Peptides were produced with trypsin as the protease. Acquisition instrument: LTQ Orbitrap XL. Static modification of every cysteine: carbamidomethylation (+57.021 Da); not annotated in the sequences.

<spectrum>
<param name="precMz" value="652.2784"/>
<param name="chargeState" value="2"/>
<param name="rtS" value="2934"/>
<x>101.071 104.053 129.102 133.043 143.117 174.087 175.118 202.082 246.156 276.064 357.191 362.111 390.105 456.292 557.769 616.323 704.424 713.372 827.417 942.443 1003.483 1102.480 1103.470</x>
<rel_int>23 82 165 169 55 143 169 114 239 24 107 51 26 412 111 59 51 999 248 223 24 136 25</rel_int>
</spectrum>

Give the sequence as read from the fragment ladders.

The precursor at m/z 652.2784, charge 2+, has a neutral mass of 1302.542 Da.

Starting from water plus a proton (19.018), the y series reads from the C-terminus:
y1 175.118: +156.100 = R
y2 246.156: +71.038 = A
y4 456.292: +210.136 = a gap that fits L/I + P (order open)
y5 616.323: +160.031 = C(+57.02)
y6 713.372: +97.049 = P
y7 827.417: +114.045 = N
y8 942.443: +115.026 = D
y9 1102.480: +160.037 = C(+57.02)
Interval from the last y ion to the full peptide (MH+): 201.07 = a gap that fits N + S (order open)

b-ion ladder, read starting at the N-terminus, from a single proton (1.007):
b2 202.082: +201.075 = a gap that fits N + S (order open)
b3 362.111: +160.029 = C(+57.02)

So far the sequence reads <gap 201.075>CDNPC<gap 210.136>AR, with masses in place of the unread parts.

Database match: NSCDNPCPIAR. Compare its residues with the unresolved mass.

Gap 201.075 -> NS (201.075)
Gap 210.136 -> PI (210.137)
Its calculated mass is 1302.545 Da, and the precursor gives 1302.542.

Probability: 99%
Peak identities:
* 713.372 = y6
* 456.292 = y4
* 827.417 = y7
* 246.156 = y2
* 942.443 = y8
* 133.043 = Imm-C(cam)
* 175.118 = y1
* 174.087 = a2
* 1102.480 = y9
* 202.082 = b2
* 357.191 = y6++
* 616.323 = y5
* 362.111 = b3
* 390.105 = internal CDN
* 276.064 = internal CD